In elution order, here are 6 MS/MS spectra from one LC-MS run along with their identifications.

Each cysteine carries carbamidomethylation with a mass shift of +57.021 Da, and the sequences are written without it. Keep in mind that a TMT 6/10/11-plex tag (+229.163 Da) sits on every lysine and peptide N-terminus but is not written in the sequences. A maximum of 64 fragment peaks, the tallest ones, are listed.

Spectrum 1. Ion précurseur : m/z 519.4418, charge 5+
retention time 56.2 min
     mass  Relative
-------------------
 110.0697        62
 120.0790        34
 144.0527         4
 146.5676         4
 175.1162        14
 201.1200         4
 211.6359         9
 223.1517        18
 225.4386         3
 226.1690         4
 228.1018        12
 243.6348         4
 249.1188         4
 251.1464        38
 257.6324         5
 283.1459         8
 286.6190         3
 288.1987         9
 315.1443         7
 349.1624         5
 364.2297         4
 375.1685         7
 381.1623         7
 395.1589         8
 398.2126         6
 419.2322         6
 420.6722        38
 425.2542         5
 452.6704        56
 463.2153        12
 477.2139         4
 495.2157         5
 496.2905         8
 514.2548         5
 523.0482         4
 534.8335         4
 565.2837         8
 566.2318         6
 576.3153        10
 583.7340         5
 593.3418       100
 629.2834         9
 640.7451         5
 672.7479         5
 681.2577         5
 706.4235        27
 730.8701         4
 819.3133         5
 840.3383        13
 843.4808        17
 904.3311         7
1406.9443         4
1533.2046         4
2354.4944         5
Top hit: M[+15.9949]HDCDINDDEFLHLPAHLR, firm, 99%
Molecular formula: C108[13C]4H170N31[15N]O35S2
Calculated monoisotopic mass: 2592.2052 Da
Cleavages seen: 14 of 18
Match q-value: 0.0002
Protein's organism: Mus musculus
Order taken from the database: M1-H2, I6-N7, E10-F11
Fragment annotation:
mz,ion
593.3418,y5
110.0697,imm. H
452.6704,b5 2+
251.1464,internal LH
120.0790,imm. F
706.4235,y6
223.1517,internal LH-CO
843.4808,y7
175.1162,y1
840.3383,b5-CH4SO
576.3153,y5-NH3
288.1987,y2
629.2834,b3
565.2837,b3-CH4SO
496.2905,y4
395.1589,b4 2+
315.1443,b3 2+
904.3311,b5
419.2322,internal HLPA
398.2126,internal FLH
566.2318,b7 2+
672.7479,b9-NH3 2+
257.6324,b2 2+
681.2577,b9 2+
819.3133,b11 2+
514.2548,b2
425.2542,y3
364.2297,internal LHL

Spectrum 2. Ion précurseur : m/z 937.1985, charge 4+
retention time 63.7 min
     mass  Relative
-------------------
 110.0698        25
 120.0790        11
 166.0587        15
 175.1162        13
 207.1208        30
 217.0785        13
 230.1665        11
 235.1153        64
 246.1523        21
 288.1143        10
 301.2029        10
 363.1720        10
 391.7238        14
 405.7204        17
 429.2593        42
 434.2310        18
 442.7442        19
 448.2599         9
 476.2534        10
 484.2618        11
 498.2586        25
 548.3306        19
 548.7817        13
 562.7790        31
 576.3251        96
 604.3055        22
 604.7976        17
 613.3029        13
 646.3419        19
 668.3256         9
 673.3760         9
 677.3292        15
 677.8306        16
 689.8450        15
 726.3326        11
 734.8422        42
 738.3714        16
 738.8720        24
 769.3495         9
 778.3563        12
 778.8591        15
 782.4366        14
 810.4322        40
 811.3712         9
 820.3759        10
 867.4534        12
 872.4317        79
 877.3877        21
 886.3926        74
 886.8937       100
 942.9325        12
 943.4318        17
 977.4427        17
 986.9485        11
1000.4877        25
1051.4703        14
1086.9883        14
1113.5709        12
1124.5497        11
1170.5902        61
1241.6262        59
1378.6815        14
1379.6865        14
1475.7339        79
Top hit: AQFPHGQETQDSTDLSEAVPHAGLQPELSAEAR, firm, 99%
Molecular formula: C157[13C]4H250N45[15N]O57
Calculated monoisotopic mass: 3744.8182 Da
Cleavages seen: 24 of 32
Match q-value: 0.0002
Protein's organism: Mus musculus
Order taken from the database: T13-D14, S16-V19, P26-E27, L28-E31
Fragment annotation:
mz,ion
886.8937,b14 2+ M+1
576.3251,b3
1475.7339,y14
872.4317,y8
886.3926,b14 2+
235.1153,internal PH
1170.5902,y11
1241.6262,y12
734.8422,b11 2+
429.2593,b2
810.4322,b5
562.7790,b8 2+
207.1208,internal PH-CO
498.2586,b7 2+
110.0698,imm. H
1000.4877,y9
738.8720,y14 2+ M+1
604.3055,internal PHAGLQ
877.3877,b14-H2O 2+
246.1523,y2
548.3306,a3
646.3419,y6
434.2310,b6 2+
943.4318,b15 2+ M+1
977.4427,b16-H2O 2+
405.7204,b5 2+
738.3714,y14 2+
677.8306,b10 2+ M+1
778.8591,b12 2+ M+1
677.3292,b10 2+
689.8450,y13 2+
1379.6865,y13 M+1
1378.6815,y13
782.4366,a5
548.7817,y10-NH3 2+
217.0785,internal TD
175.1162,y1
613.3029,b9 2+
778.3563,b12 2+
867.4534,b6
1113.5709,y10
942.9325,b15 2+
120.0790,imm. F
1124.5497,b8
230.1665,cleaved tag
726.3326,b11-NH3 2+
476.2534,internal PHAGL
288.1143,internal SEA
301.2029,b1
363.1720,internal PHAG
673.3760,b4
769.3495,b12-H2O 2+
668.3256,b10-H2O 2+

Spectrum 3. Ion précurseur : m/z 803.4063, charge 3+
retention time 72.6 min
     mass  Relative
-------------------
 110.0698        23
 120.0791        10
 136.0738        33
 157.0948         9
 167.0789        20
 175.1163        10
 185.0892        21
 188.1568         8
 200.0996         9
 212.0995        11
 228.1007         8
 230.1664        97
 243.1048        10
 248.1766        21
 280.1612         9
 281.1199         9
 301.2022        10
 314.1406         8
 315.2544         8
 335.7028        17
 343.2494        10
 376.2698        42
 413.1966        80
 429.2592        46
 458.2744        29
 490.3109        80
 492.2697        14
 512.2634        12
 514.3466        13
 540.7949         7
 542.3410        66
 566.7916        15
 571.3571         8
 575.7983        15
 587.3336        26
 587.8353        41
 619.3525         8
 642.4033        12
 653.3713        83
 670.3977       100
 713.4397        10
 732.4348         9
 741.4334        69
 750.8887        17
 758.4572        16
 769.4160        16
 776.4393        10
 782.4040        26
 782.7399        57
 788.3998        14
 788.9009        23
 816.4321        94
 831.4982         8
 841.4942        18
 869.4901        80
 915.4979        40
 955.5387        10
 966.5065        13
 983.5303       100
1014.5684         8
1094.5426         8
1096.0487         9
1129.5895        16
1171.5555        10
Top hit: LDLM[+15.9949]DEGTDARDVLENK, good, 90%
Molecular formula: C95[13C]8H172N24[15N]2O37S
Calculated monoisotopic mass: 2407.2307 Da
Cleavages seen: 10 of 16
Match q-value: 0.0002
Order taken from the database: M4-D5, E6-D9, A10-D12
Fragment annotation:
mz,ion
230.1664,cleaved tag
490.3109,y2
376.2698,y1
458.2744,b2
587.3336,y8 2+
788.9009,y12 2+ M+1
769.4160,b5-CH4SO
788.3998,y12 2+
1171.5555,b9-CH4SO
343.2494,b1
732.4348,y4
315.2544,a1
619.3525,y3
571.3571,b3
831.4982,y5

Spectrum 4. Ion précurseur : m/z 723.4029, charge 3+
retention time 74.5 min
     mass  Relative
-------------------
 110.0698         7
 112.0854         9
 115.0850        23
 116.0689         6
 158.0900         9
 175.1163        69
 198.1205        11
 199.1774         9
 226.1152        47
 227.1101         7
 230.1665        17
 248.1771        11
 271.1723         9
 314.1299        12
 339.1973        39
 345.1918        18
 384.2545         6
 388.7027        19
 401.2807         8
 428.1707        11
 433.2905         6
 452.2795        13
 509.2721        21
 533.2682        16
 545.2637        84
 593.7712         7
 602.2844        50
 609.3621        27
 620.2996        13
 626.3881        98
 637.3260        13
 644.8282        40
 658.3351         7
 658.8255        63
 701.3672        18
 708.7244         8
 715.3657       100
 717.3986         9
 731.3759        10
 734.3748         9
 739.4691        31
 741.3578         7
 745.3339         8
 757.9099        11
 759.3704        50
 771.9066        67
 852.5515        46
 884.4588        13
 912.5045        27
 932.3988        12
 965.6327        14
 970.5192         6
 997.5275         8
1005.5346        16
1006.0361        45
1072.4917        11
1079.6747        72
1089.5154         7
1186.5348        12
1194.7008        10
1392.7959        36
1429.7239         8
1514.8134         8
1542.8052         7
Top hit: DSTSRPTDNILIPQLIR, firm, 99%
Molecular formula: C91[13C]4H163N26[15N]O30
Calculated monoisotopic mass: 2167.2164 Da
Cleavages seen: 12 of 16
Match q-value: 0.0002
Protein's organism: Mus musculus
Order taken from the database: S2-T3, P6-T7, P13-Q14
Fragment annotation:
mz,ion
715.3657,b11 2+
626.3881,y5
545.2637,b8 2+
1079.6747,y9
175.1163,y1
771.9066,b12 2+
658.8255,b10 2+
602.2844,b9 2+
759.3704,b5-NH3
226.1152,internal PQ
852.5515,y7
339.1973,internal IPQ
1392.7959,y12
739.4691,y6
609.3621,y5-NH3
912.5045,y16 2+
388.7027,b5 2+
345.1918,b1
230.1665,cleaved tag
533.2682,b3
965.6327,y8
884.4588,b14 2+
452.2795,internal LIPQ
620.2996,b4
1186.5348,b9-NH3
314.1299,internal PTD
428.1707,internal PTDN
1072.4917,b8-NH3
198.1205,internal PQ-CO
1194.7008,y10
271.1723,y2-NH3
112.0854,imm. R-NH3
158.0900,y1-NH3
717.3986,precursor-H2O 3+
1514.8134,a12
401.2807,y3
1429.7239,b11
1542.8052,b12
1089.5154,b8
593.7712,b9-NH3 2+
384.2545,y3-NH3

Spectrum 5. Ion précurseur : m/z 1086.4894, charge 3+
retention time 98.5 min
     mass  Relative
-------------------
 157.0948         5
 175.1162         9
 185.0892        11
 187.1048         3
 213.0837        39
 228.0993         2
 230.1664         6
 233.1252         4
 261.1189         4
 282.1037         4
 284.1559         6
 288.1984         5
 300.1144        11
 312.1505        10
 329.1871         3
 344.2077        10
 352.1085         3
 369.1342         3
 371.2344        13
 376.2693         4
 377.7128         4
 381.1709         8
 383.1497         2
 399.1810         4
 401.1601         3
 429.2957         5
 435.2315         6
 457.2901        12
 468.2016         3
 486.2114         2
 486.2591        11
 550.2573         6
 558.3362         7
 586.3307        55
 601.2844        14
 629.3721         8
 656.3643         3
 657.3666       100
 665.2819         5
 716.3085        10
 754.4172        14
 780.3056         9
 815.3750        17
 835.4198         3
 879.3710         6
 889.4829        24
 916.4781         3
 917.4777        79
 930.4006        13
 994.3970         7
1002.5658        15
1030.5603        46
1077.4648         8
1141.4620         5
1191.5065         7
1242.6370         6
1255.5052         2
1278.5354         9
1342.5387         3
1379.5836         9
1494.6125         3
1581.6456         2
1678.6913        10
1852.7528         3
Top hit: NLEAPYIPDVSSPSDTSNFDVDDDM[+15.9949]LR, firm, 99%
Molecular formula: C136[13C]4H214N33[15N]O53S
Calculated monoisotopic mass: 3256.4921 Da
Cleavages seen: 19 of 26
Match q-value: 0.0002
Protein's organism: Mus musculus
Order taken from the database: P8-D9, V10-T16
Fragment annotation:
mz,ion
657.3666,b4
917.4777,b6
586.3307,b3
1030.5603,b7
213.0837,internal PD
889.4829,a6
815.3750,y7-CH4SO
1002.5658,a7
754.4172,b5
601.2844,y5-CH4SO
930.4006,y8-CH4SO
371.2344,y3-CH4SO
457.2901,b2
185.0892,internal SP
300.1144,internal PSD
486.2591,y4-CH4SO
312.1505,internal PDV
1678.6913,y15-CH4SO
716.3085,y6-CH4SO
344.2077,b1
1379.5836,y12-CH4SO
1278.5354,y11-CH4SO
780.3056,y6
175.1162,y1
1077.4648,y9-CH4SO
629.3721,a4
1191.5065,y10-CH4SO
558.3362,a3
994.3970,y8
879.3710,y7
550.2573,y4
230.1664,cleaved tag
1242.6370,b9
435.2315,y3
429.2957,a2
157.0948,internal SP-CO
1141.4620,y9
665.2819,y5
288.1984,y2
399.1810,internal PDVS
233.1252,internal PY-CO
282.1037,internal PSD-H2O
261.1189,internal PY
401.1601,internal PSDT
1494.6125,y13-CH4SO
1342.5387,y11
1852.7528,y17-CH4SO
187.1048,internal VS
1255.5052,y10
1581.6456,y14-CH4SO
486.2114,internal PDVSS

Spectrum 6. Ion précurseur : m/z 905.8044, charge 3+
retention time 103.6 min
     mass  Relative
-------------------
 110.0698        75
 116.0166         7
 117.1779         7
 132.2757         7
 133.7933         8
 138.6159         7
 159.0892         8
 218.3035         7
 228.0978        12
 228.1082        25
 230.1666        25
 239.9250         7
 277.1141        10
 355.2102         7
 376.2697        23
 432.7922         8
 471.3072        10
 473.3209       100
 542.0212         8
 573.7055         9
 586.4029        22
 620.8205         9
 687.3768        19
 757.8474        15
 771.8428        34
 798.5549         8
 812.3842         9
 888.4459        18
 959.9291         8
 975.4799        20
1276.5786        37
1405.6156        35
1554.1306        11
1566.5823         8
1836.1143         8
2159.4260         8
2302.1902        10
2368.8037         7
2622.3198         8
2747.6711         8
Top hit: LQTDSNSWDEHVFELVLPK, firm, 99%
Molecular formula: C118[13C]8H193N27[15N]2O37
Calculated monoisotopic mass: 2714.4321 Da
Cleavages seen: 11 of 18
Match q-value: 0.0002
Protein's organism: Mus musculus
Order taken from the database: L1-Q2, T3-D4, S5-N6, W8-D9, V12-E14, L15-V16
Fragment annotation:
mz,ion
473.3209,y2
110.0698,imm. H
1276.5786,b9
1405.6156,b10
771.8428,b11 2+
230.1666,cleaved tag
376.2697,y1
586.4029,y3
975.4799,b7
687.3768,b4
888.4459,b6
471.3072,b2
277.1141,internal FE
159.0892,imm. W
798.5549,y5

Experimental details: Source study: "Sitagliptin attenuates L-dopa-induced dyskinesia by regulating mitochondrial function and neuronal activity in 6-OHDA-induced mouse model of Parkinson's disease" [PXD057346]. Derived from Mus musculus. Recorded for this sample: run type: fraction series; material: striatum; mixed conditions: vehicle + L-dopa and sitagliptin + L-dopa; fraction: fraction 05. Protease for the digest: trypsin. Setup: Orbitrap Exploris 240, HCD.